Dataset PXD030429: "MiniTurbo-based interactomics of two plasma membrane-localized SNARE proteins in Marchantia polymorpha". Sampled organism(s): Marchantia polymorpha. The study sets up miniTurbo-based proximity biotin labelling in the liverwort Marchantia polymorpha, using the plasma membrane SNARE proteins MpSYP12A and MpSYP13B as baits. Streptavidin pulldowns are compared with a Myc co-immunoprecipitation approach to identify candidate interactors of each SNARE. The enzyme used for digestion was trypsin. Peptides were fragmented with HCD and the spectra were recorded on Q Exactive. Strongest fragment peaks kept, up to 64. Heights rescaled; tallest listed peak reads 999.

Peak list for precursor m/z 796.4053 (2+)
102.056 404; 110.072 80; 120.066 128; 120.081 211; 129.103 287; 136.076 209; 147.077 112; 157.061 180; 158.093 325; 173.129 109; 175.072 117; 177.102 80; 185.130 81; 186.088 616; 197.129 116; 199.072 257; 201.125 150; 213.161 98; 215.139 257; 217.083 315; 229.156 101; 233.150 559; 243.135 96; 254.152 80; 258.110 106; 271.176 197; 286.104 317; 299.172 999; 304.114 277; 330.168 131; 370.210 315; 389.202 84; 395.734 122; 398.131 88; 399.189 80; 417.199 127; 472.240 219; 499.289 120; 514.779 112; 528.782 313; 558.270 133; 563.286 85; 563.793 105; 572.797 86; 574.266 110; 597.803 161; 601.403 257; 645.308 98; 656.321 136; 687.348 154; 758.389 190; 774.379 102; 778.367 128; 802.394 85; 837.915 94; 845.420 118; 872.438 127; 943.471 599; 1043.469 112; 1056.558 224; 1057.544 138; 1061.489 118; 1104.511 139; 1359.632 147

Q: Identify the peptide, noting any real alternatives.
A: NALAGMKDAALSSEIT 99%

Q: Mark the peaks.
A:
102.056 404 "y1-H2O"; 110.072 80 "unknown"; 120.066 128 "y1"; 120.081 211 "unknown"; 129.103 287 "unknown"; 136.076 209 "unknown"; 147.077 112 "SS-CO internal"; 157.061 180 "SS-H2O internal"; 158.093 325 "a2"; 173.129 109 "LS-CO internal"; 175.072 117 "SS internal"; 177.102 80 "unknown"; 185.130 81 "AL internal"; 186.088 616 "b2"; 197.129 116 "unknown"; 199.072 257 "SE-H2O internal"; 201.125 150 "LS internal"; 213.161 98 "unknown"; 215.139 257 "y2-H2O"; 217.083 315 "SE internal"; 229.156 101 "unknown"; 233.150 559 "y2"; 243.135 96 "EI internal"; 254.152 80 "unknown"; 258.110 106 "DAA internal"; 271.176 197 "a3"; 286.104 317 "SSE-H2O internal"; 299.172 999 "b3"; 304.114 277 "SSE internal"; 330.168 131 "SEI internal"; 370.210 315 "b4"; 389.202 84 "unknown"; 395.734 122 "unknown"; 398.131 88 "unknown"; 399.189 80 "unknown"; 417.199 127 "LSSE internal"; 472.240 219 "b10++"; 499.289 120 "unknown"; 514.779 112 "unknown"; 528.782 313 "b11++"; 558.270 133 "b6"; 563.286 85 "b12-H2O++"; 563.793 105 "b12-H2O++ 13C"; 572.797 86 "unknown"; 574.266 110 "unknown"; 597.803 161 "unknown"; 601.403 257 "unknown"; 645.308 98 "unknown"; 656.321 136 "unknown"; 687.348 154 "unknown"; 758.389 190 "unknown"; 774.379 102 "unknown"; 778.367 128 "unknown"; 802.394 85 "unknown"; 837.915 94 "unknown"; 845.420 118 "unknown"; 872.438 127 "b9"; 943.471 599 "b10"; 1043.469 112 "unknown"; 1056.558 224 "b11"; 1057.544 138 "unknown"; 1061.489 118 "unknown"; 1104.511 139 "unknown"; 1359.632 147 "unknown"